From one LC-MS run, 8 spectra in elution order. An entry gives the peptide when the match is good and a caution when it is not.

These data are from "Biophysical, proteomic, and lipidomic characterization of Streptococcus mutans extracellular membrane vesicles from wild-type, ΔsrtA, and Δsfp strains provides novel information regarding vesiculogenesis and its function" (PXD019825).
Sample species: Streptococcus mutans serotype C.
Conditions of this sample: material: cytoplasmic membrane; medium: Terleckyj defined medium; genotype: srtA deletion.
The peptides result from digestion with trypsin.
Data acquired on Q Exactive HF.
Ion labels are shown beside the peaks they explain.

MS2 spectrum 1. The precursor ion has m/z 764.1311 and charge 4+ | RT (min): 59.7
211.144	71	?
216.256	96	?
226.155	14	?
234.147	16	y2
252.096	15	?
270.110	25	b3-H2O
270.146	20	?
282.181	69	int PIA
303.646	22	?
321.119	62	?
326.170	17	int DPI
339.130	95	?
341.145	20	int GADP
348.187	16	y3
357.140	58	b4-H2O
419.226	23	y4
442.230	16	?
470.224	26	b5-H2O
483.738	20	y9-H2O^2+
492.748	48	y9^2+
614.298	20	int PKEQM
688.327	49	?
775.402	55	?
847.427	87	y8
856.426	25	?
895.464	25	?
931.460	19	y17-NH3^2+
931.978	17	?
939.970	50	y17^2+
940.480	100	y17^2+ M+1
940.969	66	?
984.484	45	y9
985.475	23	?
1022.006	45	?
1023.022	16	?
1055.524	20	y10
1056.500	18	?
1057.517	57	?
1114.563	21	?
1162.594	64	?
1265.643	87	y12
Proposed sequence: EASSIGADPIAYPKEQMPLAHSNNIANSK (prob. 0.90)
Explained intensity: 46%
Bonds covered: 8 of 28
Order taken from the database: E1-Y12, P13-M17, P18-L19, S22-I25, S28-K29

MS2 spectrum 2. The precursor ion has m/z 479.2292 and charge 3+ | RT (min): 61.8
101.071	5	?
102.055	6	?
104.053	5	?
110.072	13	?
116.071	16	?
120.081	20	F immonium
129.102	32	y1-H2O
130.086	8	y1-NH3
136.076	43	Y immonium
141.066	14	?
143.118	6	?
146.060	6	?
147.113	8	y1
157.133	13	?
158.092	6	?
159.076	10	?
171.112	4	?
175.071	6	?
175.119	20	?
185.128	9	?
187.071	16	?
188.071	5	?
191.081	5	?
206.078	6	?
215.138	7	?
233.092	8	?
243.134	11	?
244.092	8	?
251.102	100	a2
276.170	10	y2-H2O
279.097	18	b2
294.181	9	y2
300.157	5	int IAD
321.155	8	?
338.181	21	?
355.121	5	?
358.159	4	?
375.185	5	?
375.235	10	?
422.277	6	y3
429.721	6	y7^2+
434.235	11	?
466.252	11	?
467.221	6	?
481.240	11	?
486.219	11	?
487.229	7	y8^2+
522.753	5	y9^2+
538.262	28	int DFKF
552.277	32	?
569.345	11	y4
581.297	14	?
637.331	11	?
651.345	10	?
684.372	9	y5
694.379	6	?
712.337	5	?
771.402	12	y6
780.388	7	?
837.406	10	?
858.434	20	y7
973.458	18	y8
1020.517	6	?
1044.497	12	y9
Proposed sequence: DYIADSSDFKFK (prob. 0.99)
Explained intensity: 49%
Bonds covered: 10 of 11
Order taken from the database: D1-Y2

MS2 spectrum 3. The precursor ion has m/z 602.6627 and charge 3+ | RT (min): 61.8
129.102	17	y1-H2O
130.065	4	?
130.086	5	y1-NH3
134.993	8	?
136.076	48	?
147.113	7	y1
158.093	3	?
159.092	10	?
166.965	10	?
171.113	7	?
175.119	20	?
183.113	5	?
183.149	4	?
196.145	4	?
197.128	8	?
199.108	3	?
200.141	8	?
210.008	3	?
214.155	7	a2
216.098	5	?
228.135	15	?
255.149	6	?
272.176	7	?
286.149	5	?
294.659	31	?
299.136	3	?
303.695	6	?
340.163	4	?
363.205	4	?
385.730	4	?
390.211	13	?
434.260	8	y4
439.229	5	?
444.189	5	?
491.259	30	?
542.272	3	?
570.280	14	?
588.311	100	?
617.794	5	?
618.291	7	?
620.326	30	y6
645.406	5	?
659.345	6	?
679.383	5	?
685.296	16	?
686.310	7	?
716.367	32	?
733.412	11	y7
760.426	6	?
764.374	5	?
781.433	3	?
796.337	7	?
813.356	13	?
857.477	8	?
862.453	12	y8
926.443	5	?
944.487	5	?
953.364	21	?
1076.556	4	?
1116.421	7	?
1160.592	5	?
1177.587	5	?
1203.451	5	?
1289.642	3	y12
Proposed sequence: QLFKEGLQEIGETSVK (prob. 0.90)
Explained intensity: 15%
Bonds covered: 6 of 15
Order taken from the database: Q1-K4, E5-Q8, G11-E12, T13-V15

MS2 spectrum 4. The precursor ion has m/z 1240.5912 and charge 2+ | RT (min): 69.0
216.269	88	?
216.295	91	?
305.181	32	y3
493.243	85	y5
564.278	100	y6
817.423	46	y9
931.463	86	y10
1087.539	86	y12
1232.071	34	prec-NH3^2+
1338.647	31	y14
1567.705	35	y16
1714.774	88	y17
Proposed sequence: KFEDFVFNDNHGVNGPVAGMSAK (prob. 0.90)
Explained intensity: 78%
Bonds covered: 9 of 22
Order taken from the database: K1-V6, N8-D9, N10-H11, G12-V13, G15-V17, G19-M20, S21-K23

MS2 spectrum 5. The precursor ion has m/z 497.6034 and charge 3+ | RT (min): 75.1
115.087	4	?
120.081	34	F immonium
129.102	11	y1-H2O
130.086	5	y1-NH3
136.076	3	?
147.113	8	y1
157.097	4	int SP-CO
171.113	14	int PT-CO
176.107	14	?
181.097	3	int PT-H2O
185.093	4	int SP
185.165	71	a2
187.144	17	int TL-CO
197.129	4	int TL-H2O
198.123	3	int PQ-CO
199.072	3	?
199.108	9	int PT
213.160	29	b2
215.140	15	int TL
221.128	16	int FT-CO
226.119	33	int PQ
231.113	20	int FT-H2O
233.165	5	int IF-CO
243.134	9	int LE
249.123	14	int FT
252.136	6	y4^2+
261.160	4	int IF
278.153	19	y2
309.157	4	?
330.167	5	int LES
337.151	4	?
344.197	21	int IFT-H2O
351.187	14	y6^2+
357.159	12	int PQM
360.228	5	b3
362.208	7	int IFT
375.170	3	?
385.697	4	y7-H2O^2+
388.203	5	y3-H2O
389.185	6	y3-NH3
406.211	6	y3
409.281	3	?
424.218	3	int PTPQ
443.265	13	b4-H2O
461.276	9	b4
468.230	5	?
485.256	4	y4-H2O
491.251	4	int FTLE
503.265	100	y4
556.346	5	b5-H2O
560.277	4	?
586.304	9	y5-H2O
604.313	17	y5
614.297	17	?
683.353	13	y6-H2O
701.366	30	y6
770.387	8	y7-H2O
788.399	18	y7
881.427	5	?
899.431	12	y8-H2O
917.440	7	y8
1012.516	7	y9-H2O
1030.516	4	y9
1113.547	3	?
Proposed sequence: VIFTLESPTPQMK (prob. 0.99)
Explained intensity: 91%
Bonds covered: 11 of 12
Order taken from the database: V1-I2

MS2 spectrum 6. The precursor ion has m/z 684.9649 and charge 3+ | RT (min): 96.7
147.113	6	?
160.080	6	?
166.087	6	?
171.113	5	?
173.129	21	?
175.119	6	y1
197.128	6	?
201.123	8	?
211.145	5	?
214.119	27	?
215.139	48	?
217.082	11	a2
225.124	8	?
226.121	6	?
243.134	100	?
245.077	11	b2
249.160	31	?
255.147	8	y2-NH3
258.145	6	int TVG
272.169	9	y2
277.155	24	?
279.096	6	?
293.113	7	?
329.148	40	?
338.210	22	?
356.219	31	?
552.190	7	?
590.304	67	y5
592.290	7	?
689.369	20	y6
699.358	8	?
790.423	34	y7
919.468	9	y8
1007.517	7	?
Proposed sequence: DEDGYIYDYETVGNFPR (prob. 0.90)
Explained intensity: 29%
Bonds covered: 7 of 16
Order taken from the database: D1-E2, D3-Y9, G13-F15

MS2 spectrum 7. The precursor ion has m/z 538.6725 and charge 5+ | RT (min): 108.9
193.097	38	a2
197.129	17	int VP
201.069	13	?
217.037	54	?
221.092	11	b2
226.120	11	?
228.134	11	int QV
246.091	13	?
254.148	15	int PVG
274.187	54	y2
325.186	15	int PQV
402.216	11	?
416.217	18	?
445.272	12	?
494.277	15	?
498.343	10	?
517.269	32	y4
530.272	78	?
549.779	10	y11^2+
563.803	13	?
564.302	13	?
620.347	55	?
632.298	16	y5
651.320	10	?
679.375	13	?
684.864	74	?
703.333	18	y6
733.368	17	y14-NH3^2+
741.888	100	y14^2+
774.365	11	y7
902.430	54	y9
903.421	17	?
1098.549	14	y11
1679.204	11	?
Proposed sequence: GYANPQVSGYLGVWVPVGAAADQDVR (prob. 0.90)
Explained intensity: 49%
Bonds covered: 9 of 25
Order taken from the database: G1-Y2, A3-G12, V13-V15, P16-V17, G18-A19, Q23-D24, V25-R26

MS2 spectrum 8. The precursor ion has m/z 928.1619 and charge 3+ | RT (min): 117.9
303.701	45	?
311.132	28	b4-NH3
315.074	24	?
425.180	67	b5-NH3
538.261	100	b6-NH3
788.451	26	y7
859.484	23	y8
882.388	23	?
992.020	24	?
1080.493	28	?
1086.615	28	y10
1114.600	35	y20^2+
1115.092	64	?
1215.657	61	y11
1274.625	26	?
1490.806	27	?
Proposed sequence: QAGANIFVAGSYLFKENLAAQVETLK (prob. 0.60)